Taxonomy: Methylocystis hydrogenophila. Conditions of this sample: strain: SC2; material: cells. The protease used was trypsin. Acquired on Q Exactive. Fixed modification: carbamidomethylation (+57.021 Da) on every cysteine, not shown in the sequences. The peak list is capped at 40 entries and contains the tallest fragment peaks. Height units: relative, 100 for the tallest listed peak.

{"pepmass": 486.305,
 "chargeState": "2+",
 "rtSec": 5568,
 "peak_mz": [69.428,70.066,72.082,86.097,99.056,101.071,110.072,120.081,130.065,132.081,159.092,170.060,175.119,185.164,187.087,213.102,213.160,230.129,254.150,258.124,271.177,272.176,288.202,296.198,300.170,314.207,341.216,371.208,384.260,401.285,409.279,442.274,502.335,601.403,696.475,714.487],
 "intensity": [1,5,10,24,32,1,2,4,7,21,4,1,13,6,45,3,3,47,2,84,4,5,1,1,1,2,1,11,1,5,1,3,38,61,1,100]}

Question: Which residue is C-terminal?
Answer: That is arginine (R).

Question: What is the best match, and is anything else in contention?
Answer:
#1 AWLVTILR: 0.99

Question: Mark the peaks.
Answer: imm V 72.082, imm L/I 86.097, imm W 159.092, y(1) 175.119, LV-CO internal 185.164, LV internal 213.160, a(2) 230.129, b(2) 258.124, y(2)-NH3 271.177, WL-CO internal 272.176, y(2) 288.202, LVT-H2O internal 296.198, WL internal 300.170, LVT internal 314.207, b(3) 371.208, y(3)-NH3 384.260, y(3) 401.285, y(7)-NH3(2+) 442.274, y(4) 502.335, y(5) 601.403, y(6)-H2O 696.475, y(6) 714.487

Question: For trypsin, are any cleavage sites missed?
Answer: Missed sites: 0.

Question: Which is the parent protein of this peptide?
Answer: RNA polymerase sigma factor (LMG27198_03990, A0A9W6GQV1, Methylocystis echinoides), residues 57 to 64 (other genes whose proteins hold it: 2).

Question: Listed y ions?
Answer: y1, y2, y3, y4, y5 and y6.

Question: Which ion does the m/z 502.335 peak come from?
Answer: What appears at m/z 502.335 is y(4), namely the last 4 residues (TILR), charge 1+.